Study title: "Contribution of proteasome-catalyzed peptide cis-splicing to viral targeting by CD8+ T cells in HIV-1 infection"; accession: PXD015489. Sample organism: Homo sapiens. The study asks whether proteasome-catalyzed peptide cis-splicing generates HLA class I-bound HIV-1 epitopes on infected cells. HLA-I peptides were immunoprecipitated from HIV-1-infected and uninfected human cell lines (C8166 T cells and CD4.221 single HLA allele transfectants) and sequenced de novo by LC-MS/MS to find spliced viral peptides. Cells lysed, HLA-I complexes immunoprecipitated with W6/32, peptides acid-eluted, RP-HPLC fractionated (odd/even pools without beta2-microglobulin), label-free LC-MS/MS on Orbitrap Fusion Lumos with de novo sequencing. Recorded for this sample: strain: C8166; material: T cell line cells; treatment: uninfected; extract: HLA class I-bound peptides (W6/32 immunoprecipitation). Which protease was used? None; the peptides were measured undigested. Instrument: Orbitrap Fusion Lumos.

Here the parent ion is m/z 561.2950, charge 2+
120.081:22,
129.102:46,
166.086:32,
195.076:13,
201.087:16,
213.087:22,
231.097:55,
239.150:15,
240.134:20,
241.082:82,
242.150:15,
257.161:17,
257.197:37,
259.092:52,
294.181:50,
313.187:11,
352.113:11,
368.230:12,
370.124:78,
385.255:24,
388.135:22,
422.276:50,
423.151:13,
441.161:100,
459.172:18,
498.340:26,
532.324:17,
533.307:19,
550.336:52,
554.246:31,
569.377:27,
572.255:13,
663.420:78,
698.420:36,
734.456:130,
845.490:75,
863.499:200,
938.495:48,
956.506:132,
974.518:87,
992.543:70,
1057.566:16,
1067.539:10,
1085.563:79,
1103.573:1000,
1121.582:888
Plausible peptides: {"EEEALQKKF": "99%"}
PTMs: none
Chemical formula: C50H80N12O17
Mass error: -0.9 ppm
Intensity explained: 61%
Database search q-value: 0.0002
Taxon: Homo sapiens
Neutral mass: 1120.575 Da
Residues whose order the peaks leave open: none
Fragment annotation: 120.081 -> Imm-F | 166.086 -> y1 | 231.097 -> a2 | 241.082 -> b2-H2O | 259.092 -> b2 | 294.181 -> y2 | 313.187 -> int(ALQ) | 370.124 -> b3-H2O | 385.255 -> int(QKK) | 388.135 -> b3 | 422.276 -> y3 | 441.161 -> b4-H2O | 459.172 -> b4 | 498.340 -> int(LQKK) | 532.324 -> y4-H2O | 533.307 -> y4-NH3 | 550.336 -> y4 | 554.246 -> b5-H2O | 572.255 -> b5 | 663.420 -> y5 | 734.456 -> y6 | 845.490 -> y7-H2O | 863.499 -> y7 | 938.495 -> b8-H2O | 956.506 -> b8 | 992.543 -> y8 | 1121.582 -> precursor